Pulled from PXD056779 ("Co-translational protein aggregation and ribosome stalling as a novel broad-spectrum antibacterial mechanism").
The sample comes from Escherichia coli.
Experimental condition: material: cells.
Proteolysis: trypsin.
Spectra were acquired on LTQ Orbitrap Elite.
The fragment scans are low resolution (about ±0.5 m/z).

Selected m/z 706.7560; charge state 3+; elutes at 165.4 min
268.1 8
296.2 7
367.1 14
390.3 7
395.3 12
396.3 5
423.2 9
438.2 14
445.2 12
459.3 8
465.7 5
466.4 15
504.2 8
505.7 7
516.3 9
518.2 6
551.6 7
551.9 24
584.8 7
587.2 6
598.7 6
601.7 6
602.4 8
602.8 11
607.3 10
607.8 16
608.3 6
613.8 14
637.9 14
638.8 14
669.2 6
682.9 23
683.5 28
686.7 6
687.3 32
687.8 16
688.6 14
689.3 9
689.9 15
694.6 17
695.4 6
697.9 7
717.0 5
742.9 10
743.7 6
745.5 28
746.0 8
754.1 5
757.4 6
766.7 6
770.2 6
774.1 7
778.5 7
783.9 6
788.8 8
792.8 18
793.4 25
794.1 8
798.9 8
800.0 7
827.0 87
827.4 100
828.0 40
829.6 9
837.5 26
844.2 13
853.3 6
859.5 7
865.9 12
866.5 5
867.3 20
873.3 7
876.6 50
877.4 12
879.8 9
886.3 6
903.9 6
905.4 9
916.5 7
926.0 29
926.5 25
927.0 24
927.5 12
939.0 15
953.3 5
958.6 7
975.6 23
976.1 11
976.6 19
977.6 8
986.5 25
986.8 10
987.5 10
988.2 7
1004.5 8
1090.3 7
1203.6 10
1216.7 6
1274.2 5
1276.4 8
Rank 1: APVVVPAGVDVKIN(+0.98)GQVITIK
Posterior probability: 90%
Runners-up: nothing close
Elemental formula: C97H168N24O28
Matched intensity: 28%
Cleavages seen: 9 of 20
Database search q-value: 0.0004
Protein match: Large ribosomal subunit protein uL6 (rplF, P0AG57)
Taxon: Escherichia coli
Neutral mass: 2117.246 Da
Labelled peaks:
- 607.8: y_11++
- 742.9: y_14++
- 778.5: y_15++
- 827.4: y_16++
- 551.9: y_16+++
- 876.6: y_17++
- 926.0: y_18++
- 975.6: y_19++
- 268.1: b_3
- 367.1: b_4
- 466.4: b_5
- 905.4: b_10
- 1004.5: b_11
- 879.8: b_18++
- 683.5: y_6-H2O or y_20+++
- 986.5: y_9 or b_20++